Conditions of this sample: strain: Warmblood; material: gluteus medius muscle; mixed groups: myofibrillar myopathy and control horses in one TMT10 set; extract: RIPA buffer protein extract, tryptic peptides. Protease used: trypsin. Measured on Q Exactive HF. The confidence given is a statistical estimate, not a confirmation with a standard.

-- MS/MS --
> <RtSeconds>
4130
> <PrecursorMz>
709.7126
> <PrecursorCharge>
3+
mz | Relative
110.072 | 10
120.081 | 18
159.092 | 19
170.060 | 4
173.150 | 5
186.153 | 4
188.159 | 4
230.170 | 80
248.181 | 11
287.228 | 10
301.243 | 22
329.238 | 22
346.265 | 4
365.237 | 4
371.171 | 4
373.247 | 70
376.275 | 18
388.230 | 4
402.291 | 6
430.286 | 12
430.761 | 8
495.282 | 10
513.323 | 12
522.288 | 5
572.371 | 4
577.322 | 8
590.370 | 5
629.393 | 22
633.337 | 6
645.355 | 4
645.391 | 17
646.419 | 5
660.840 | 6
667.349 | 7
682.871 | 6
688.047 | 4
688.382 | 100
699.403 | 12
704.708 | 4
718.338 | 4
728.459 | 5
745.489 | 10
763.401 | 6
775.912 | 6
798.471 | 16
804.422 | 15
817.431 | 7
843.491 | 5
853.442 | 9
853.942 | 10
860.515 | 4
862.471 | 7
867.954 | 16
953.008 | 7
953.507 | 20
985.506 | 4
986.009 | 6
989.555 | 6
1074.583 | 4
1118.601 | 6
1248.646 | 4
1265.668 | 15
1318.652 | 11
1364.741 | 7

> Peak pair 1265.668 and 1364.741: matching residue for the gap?
Between the peaks lies a gap of 99.073, matching valine (V), for which the residue mass is 99.068.

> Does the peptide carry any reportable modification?
Yes, list a TMT 6/10/11-plex tag on the N-terminus, oxidation on M3 and a TMT 6/10/11-plex tag on K14.

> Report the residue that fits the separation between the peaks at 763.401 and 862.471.
The spacing of 99.070 matches valine (V), whose residue mass is 99.068.

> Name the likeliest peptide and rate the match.
[+229.1629]-VTM[+15.9949]WVFEEDVGGRK[+229.1629] 99%

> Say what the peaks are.
y1 (376.275), y4 (646.419), y5 (745.489), y5^2 (373.247), y6 (860.515), y6^2 (430.761), y7 (989.555), y7^2 (495.282), y8 (1118.601), y9 (1265.668), y9^2 (633.337), y10 (1364.741), y10^2 (682.871), y11^2 (775.912), b1 (329.238), b2 (430.286), b3 (577.322), b4 (763.401), b5 (862.471), y3-17 (572.371), y4-17 (629.393), y5-17 (728.459), y6-17 (843.491), y9-17 (1248.646), b3-64 (513.323), b4-64 (699.403), b5-64 (798.471), b7-64 (1074.583), b9-64 (1318.652), a1 (301.243), a2 (402.291), p-64^3 (688.382), imm(F) (120.081), imm(W) (159.092), intact tag (230.170)

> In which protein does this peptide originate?
Glycerol-3-phosphate dehydrogenase [NAD(+)] (GPD1, A0A3Q2HV72), residues 36 to 49.

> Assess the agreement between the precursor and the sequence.
Calc. m/z 709.7151, error -3.6 ppm.

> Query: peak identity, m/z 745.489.
Ion y5 is the peak at m/z 745.489: the last 5 residues (VGGRK), charge 1+.